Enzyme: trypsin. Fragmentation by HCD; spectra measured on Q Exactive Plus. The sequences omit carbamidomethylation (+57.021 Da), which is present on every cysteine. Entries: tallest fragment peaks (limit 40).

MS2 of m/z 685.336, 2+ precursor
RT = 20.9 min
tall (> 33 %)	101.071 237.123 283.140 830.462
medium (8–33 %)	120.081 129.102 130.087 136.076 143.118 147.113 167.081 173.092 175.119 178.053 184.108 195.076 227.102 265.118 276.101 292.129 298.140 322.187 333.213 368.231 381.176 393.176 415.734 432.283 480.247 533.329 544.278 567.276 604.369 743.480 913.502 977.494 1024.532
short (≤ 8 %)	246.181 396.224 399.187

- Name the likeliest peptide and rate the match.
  {"TYQM[+15.9949]PEATVSVK": 0.99}

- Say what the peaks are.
  237.12 → a2
830.46 → y8
101.07 → imm. Q
147.11 → y1
393.18 → b3
129.10 → y1-H2O
298.14 → int PEA
333.21 → y3
276.10 → int QM[+15.9949]
136.08 → imm. Y
265.12 → b2
415.73 → y8^2
913.50 → y9-CH4SO
604.37 → y6
544.28 → y10-H2O^2
130.09 → y1-NH3
533.33 → y5
977.49 → y9
480.25 → y9-H2O^2
432.28 → y4
292.13 → int YQ
227.10 → int PE
173.09 → int AT
246.18 → y2
399.19 → int PEAT

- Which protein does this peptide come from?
  Methane/ammonia monooxygenase subunit B (EDE11_1273, A0ABY2CHK8, Methylomonas methanica), residues 274 to 285 (shared; other genes: 3).

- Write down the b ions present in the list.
  b2 and b3.